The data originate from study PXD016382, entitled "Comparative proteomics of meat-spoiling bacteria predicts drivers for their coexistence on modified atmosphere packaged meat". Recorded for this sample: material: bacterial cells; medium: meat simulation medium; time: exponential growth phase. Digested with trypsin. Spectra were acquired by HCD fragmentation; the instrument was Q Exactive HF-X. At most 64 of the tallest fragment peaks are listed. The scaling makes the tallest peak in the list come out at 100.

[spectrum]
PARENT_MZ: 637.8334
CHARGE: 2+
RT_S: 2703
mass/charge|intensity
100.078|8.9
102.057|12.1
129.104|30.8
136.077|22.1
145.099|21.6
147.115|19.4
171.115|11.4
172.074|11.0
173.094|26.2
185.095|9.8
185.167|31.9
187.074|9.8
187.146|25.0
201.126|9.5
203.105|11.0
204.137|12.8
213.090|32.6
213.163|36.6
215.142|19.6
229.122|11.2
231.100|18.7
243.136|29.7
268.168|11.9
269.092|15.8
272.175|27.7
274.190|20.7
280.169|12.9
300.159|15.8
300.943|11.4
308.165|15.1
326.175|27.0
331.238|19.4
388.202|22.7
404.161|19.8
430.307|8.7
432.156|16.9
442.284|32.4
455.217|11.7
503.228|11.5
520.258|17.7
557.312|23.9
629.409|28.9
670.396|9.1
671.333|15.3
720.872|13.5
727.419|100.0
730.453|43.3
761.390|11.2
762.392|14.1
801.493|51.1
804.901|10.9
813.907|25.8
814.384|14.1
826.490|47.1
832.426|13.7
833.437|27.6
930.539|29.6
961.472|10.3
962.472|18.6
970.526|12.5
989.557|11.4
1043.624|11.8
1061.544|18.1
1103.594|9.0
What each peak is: 272.175 = y2+ +PR | 442.284 = y4+ +GI | 557.312 = y5+ +D | 670.396 = y6+ +I | 727.419 = y7+ +G | 826.490 = y8+ +V | 989.557 = y9+ +Y | 1103.594 = y11+ +GG | 172.074 = b2+ +GN | 269.092 = b4-NH3+ | 432.156 = b5-NH3+ | 268.168 = internal-GIP | 136.077 = immonium Y
ID: GNGGYVGIDGIPR
Certainty: 0.99
Modifications: none
Elemental formula: C55H87N17O18
Matched intensity: 26%
Bonds covered: 8 of 12
From protein: 1,4-dihydroxy-2-naphthoyl-CoA synthase (menB, A0AB35FYJ3)
Residues: 85-97
Order not shown by the fragments: G1-N2, G10-I11, P12-R13
Likely interfering peptide: ETLEATGAAVALK, 2+, precursor 637.36. Ions: 147.115 = y1+ | 231.100 = b2+ | 331.238 = y3+ | 430.307 = y4+ | 629.409 = y7+ | 730.453 = y8+ | 801.493 = y9+ | 930.539 = y10+ | 1043.624 = y11+